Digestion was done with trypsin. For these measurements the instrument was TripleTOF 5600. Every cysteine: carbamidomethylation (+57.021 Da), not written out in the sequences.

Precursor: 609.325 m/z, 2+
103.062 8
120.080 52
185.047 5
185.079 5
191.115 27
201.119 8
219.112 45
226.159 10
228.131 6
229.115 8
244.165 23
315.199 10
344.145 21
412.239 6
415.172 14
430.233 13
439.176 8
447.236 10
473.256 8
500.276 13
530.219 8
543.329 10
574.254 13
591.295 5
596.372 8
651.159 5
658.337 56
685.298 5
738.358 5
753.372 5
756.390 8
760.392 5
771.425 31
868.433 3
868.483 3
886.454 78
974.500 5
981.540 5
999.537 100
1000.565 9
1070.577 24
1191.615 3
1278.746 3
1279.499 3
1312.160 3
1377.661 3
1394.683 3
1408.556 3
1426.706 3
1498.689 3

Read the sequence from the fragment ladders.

The neutral mass of the precursor (m/z 609.325, 2+) is 1216.635 Da.

Here is the y series, read from the C-terminus and starting from water plus a proton (19.018):
y2 244.165: +225.147 = a gap that could be K + P
y3 315.199: +71.034 = A
y4 430.233: +115.034 = D
y6 658.337: +228.104 = a gap that could be D + L/I, or E + V, or M + P, or N + N
y7 771.425: +113.088 = L/I
y8 886.454: +115.029 = D
y9 999.537: +113.083 = L/I
y10 1070.577: +71.040 = A
End of the y ladder to MH+: 147.07 = F

The b ladder begins at 1.007 (a proton) and is read from the N-terminus:
b2 219.112: +218.105 = a gap that could be A + F
b? 974.500: +755.388 = residues left unassigned
What is left from the last b ion to MH+ less water: 225.13 = a gap that could be K + P

Together the steps give FALDL{228.104}DA{225.147}, with each open stretch written as its mass. Any L could be I.

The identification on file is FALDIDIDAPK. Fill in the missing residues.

228.104 = DI (calculated 228.111)
225.147 = PK (calculated 225.148)
Whole peptide: calculated 1216.634 Da, measured 1216.635.

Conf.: very strong
Annotated peaks: 120.080 (immonium F), 191.115 (a2), 219.112 (b2), 244.165 (y2), 315.199 (y3), 344.145 (internal DID), 430.233 (y4), 500.276 (y9^2), 658.337 (y6), 771.425 (y7), 868.433 (y8-H2O), 886.454 (y8), 974.500 (b9), 981.540 (y9-H2O), 999.537 (y9), 1070.577 (y10)